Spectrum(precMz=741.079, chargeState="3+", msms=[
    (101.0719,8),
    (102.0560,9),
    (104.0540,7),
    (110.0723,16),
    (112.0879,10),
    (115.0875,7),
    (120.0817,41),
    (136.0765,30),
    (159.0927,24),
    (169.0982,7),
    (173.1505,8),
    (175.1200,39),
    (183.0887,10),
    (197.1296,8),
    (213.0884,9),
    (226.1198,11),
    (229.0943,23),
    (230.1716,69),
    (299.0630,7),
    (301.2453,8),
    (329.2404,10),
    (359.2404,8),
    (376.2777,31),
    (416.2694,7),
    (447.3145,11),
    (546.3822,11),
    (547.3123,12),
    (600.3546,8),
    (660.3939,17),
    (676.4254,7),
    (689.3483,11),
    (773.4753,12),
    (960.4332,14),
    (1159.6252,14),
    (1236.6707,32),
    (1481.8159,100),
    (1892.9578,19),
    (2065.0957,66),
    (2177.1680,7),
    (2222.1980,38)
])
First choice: [+229.1629]-VSMLLPDLTVGTGANGVIGR + a sodium ion in place of a proton (+21.982 Da) (site open) (40%) or anything else (60%)
What each peak is:
175.1200 y1
1892.9578 y19
329.2404 b1
416.2694 b2
547.3123 b3
660.3939 b4
773.4753 b5
301.2453 a1
104.0540 M immonium
112.0879 R-17 immonium
230.1716 whole tag

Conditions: Biological source: Cupriavidus necator H16. Recorded for this sample: strain: H16; material: cells. For digestion, trypsin was used. MS/MS acquired on Q Exactive. Processing: isotope clusters collapsed and converted to charge 1; other peaks left as measured.